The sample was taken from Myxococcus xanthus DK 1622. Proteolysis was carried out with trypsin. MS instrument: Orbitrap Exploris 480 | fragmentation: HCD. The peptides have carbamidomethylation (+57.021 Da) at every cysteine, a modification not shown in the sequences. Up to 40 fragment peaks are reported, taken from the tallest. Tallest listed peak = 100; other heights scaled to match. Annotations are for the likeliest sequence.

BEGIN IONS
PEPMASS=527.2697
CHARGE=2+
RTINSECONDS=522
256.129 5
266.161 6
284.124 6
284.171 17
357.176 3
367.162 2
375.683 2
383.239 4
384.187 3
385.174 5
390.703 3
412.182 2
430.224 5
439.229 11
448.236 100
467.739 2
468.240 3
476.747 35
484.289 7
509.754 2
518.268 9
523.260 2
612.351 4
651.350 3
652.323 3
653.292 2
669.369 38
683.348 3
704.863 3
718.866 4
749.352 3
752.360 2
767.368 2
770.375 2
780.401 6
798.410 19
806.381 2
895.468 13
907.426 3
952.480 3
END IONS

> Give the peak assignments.
256.129 [b(3)]; 266.161 [y(2)-H2O]; 284.124 [int(GPE)]; 284.171 [y(2)]; 357.176 [a(4)]; 367.162 [b(4)-H2O]; 383.239 [y(3)]; 385.174 [b(4)]; 390.703 [y(7)-H2O^2]; 412.182 [int(PEGQ)]; 439.229 [y(8)-H2O^2]; 448.236 [y(8)^2]; 467.739 [y(9)-H2O^2]; 468.240 [y(9)-NH3^2]; 476.747 [y(9)^2]; 484.289 [y(4)]; 518.268 [prec-H2O^2]; 612.351 [y(5)]; 651.350 [y(6)-H2O]; 653.292 [b(7)-H2O]; 669.369 [y(6)]; 752.360 [b(8)-H2O]; 770.375 [b(8)]; 780.401 [y(7)-H2O]; 798.410 [y(7)]; 895.468 [y(8)]; 907.426 [b(9)]; 952.480 [y(9)]

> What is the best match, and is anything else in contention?
- TGPEGQTVHK | firm, 99%

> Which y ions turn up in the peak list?
y2, y3, y4, y5, y6, y7, y8 and y9.

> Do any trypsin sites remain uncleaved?
Count: 0.

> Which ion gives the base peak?
m/z 448.236 corresponds to y(8)^2, i.e. the last 8 residues (PEGQTVHK), charge 2+.

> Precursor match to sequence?
Calc. m/z 527.2698, error -0.2 ppm.